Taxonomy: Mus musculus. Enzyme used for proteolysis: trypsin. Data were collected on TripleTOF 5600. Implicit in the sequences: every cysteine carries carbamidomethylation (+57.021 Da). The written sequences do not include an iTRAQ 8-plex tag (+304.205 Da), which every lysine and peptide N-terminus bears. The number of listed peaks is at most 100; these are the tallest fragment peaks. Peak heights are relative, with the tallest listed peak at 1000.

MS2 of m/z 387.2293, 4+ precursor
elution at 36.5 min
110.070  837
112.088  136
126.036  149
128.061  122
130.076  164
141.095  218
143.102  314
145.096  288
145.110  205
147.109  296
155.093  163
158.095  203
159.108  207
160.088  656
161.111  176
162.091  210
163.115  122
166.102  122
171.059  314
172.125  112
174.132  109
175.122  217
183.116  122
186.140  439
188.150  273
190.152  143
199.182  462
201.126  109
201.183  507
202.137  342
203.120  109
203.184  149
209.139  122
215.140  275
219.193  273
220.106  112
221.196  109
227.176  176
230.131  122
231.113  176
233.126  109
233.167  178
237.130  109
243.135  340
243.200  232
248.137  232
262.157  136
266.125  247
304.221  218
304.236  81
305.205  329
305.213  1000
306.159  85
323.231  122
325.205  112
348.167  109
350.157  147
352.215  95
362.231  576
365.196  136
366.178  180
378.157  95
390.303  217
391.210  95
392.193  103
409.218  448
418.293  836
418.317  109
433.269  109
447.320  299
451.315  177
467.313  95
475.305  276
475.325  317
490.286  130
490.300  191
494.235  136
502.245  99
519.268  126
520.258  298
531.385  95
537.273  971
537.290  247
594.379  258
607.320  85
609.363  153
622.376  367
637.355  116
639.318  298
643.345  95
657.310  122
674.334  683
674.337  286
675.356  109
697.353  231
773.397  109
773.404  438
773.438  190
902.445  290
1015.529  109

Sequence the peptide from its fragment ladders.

The precursor's neutral mass is 1544.888 Da, given m/z 387.2293 and charge 4+.

The y series goes from the C-terminus, and its starting value is water plus a proton (19.018):
y1 175.122: +156.104 = R
y3 409.218: +234.096 = possibly A + Y, or F + S, or H + P (order not shown)
y4 537.273: +128.055 = Q
y5 674.337: +137.064 = H
y6 773.404: +99.067 = V
y7 902.445: +129.041 = E
y8 1015.529: +113.084 = L/I
Delta (MH+ - last y): 530.37 = possibly L/I + L/I, after taking off the terminal +304.21

b ladder, read from the N-terminal end, beginning with a proton (1.007):
b1 418.293: +417.286 = L/I with the terminal +304.21
b2 531.385: +113.092 = L/I

The steps fix LLLEVHQ(234.096 Da)R, where a mass stands for residues that they leave open. Each L may be isoleucine.

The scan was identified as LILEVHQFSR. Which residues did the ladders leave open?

234.096: FS, 234.100 by calculation
Its calculated mass is 1544.898 Da, and the precursor gives 1544.888.

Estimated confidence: 0.99
Explained peaks: 110.07 imm. H | 112.09 imm. R-NH3 | 158.10 y1-NH3 | 175.12 y1 | 305.21 tag ion | 348.17 internal EVH-H2O | 366.18 internal EVH | 390.30 a1 | 391.21 y3-H2O | 392.19 y3-NH3 | 409.22 y3 | 418.29 b1 | 494.24 internal EVHQ | 519.27 y4-H2O | 520.26 y4-NH3 | 531.39 b2 | 537.27 y4 | 657.31 y5-NH3 | 674.34 y5 | 773.40 y6 | 902.45 y7 | 1015.53 y8